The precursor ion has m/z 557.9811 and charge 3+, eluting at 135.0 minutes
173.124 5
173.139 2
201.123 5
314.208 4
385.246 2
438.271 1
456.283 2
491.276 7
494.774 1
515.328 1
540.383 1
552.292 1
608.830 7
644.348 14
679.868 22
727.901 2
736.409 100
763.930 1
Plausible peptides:
#1 SILAAIDEASKKLNAQ - probable, 90%
Modified residues: none
Calculated monoisotopic mass: 1670.9203 Da
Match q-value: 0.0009
Neutral mass: 1670.921 Da
Explained peaks:
173.124 5 ?
173.139 2 ?
201.123 5 b2+
314.208 4 b3+
385.246 2 b4+
438.271 1 b5-H2O+
456.283 2 b5+
491.276 7 y14+++
494.774 1 y9++
515.328 1 ?
540.383 1 ?
552.292 1 y10++
608.830 7 y11++
644.348 14 y12++
679.868 22 y13++
727.901 2 ?
736.409 100 y14++
763.930 1 ?

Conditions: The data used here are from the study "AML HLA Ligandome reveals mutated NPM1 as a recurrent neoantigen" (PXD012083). The biological material was derived from Homo sapiens. Sample conditions: material: peripheral blood mononuclear cells; clinical group: acute myeloid leukemia; extract: HLA-bound peptides (immunoprecipitation). The peptides were not produced by a protease digestion step. Peptide fragmentation: CID.